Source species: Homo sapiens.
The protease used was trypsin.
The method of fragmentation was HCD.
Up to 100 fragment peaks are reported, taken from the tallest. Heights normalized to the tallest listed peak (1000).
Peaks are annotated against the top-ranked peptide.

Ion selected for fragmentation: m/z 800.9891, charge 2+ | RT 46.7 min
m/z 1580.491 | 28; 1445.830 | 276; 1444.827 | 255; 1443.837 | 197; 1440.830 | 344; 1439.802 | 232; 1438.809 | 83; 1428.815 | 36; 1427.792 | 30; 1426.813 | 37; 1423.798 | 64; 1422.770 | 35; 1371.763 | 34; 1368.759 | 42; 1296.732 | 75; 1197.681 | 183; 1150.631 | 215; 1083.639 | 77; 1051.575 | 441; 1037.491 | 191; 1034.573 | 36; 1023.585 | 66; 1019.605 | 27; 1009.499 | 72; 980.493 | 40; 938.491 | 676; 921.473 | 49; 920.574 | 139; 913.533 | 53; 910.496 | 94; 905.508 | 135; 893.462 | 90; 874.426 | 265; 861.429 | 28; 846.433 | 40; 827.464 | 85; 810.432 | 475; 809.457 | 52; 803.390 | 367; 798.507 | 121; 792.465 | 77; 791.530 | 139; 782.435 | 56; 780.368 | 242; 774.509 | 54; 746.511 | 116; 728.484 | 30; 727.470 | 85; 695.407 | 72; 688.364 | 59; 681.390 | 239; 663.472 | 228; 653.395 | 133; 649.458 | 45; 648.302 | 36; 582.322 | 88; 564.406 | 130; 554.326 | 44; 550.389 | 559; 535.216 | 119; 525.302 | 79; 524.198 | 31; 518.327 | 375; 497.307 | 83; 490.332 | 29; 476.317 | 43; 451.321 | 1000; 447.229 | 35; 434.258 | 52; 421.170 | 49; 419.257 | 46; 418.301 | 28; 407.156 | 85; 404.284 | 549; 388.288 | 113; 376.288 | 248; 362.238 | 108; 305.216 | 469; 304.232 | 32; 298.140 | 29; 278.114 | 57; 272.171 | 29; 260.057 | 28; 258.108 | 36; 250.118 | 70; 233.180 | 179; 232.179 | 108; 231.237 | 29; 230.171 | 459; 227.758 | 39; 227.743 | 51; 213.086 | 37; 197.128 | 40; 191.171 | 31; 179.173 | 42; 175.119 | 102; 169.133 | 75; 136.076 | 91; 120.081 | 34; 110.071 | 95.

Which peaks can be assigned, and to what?
451.321 y1; 938.491 b5; 550.389 y2; 404.284 b1; 810.432 b4; 305.216 tag ion; 1051.575 b6; 518.327 b2; 376.288 a1; 681.390 b3; 663.472 y3; 1197.681 y7; 920.574 y5; 791.530 y4; 653.395 a3; 535.216 int. NYEQ; 910.496 a5; 136.076 imm Y; 407.156 int. NYE; 792.465 prec-NH3^2+; 1083.639 y6; 250.118 int. NY-CO; 1023.585 a6; 278.114 int. NY; 782.435 a4; 774.509 y4-NH3; 921.473 b5-NH3; 421.170 int. YEQ; 258.108 int. EQ; 490.332 a2

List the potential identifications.
[+304.2071]-VNYEQIVK[+304.2071] (confidence 90%)